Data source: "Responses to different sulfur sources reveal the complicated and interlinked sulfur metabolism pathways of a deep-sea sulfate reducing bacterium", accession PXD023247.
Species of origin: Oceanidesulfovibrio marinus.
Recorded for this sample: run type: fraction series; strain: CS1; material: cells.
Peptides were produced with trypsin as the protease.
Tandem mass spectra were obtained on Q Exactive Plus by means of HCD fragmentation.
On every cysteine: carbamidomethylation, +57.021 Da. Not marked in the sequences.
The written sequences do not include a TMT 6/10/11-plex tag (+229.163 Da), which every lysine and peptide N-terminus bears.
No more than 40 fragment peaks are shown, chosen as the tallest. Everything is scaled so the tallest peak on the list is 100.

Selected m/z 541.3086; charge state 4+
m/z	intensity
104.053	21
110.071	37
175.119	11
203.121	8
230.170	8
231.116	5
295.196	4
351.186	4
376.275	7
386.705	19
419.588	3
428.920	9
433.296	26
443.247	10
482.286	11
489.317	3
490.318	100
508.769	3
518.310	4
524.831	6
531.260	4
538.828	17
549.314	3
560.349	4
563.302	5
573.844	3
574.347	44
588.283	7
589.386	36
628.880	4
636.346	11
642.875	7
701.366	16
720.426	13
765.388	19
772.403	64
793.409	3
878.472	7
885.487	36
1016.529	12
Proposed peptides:
1) DKFNLAHIESGGIFR, probability 99%
PTMs: only the fixed ones | Elemental formula: C93[13C]8H158N24[15N]2O26 | Intensity explained: 30% | Bonds covered: 8 of 14 | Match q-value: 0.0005 | Source protein: Adenylate kinase (adk, A0A6P1ZIH6) | Residues: 22-36 | Protein's organism: Oceanidesulfovibrio marinus | Neutral mass: 2161.205 Da
Fragment annotation: [(175.119, "y(1) +R"), (549.314, "y(5)"), (636.346, "y(6) +S"), (765.388, "y(7) +E"), (878.472, "y(8) +I"), (482.286, "b(4)++"), (538.828, "b(5)++ +L"), (574.347, "b(6)++ +A"), (642.875, "b(7)++ +H"), (428.920, "b(7)+++"), (110.071, "Imm-H"), (230.170, "cleaved tag")]